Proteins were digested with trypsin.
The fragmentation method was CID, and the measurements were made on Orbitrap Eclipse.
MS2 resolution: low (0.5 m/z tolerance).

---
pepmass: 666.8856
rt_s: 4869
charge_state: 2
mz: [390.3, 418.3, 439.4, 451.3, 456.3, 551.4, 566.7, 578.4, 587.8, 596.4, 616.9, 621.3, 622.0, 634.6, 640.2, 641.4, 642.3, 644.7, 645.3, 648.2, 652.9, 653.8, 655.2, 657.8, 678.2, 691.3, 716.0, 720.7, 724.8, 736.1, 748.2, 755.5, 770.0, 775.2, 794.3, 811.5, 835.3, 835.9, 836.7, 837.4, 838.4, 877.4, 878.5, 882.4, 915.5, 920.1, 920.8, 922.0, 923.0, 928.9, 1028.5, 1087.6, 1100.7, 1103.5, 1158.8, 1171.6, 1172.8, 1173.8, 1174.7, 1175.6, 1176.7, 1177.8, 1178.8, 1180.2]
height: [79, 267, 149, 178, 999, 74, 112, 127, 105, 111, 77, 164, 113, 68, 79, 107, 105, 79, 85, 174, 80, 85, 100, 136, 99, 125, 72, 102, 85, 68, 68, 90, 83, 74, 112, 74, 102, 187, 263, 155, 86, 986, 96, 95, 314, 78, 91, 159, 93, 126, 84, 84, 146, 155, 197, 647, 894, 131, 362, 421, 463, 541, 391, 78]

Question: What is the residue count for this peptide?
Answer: Peptide length = 9 residues.

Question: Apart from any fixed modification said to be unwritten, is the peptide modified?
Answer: Yes (a TMTpro tag on the N-terminus and carbamidomethylation on C2).

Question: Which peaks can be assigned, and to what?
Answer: y4 456.3; b5 877.4; y8 915.5; b1 418.3; b8 1158.8; parent-H2O++ 657.8; b2 578.4; b3 691.3; y6 642.3; b5 iso1 878.5; y7 755.5; b7 1087.6; a1 390.3

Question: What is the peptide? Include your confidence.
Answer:
  (+304.21)-LC(+57.02)LGEPLAR (99%)

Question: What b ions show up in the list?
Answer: b1, b2, b3, b5, b7 and b8.

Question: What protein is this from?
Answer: Cytochrome P450 2F2 (Cyp2f2, P33267), residues 435 to 443.

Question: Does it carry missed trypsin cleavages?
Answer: Missed cleavages: none.

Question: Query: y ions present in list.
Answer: y4, y6, y7 and y8.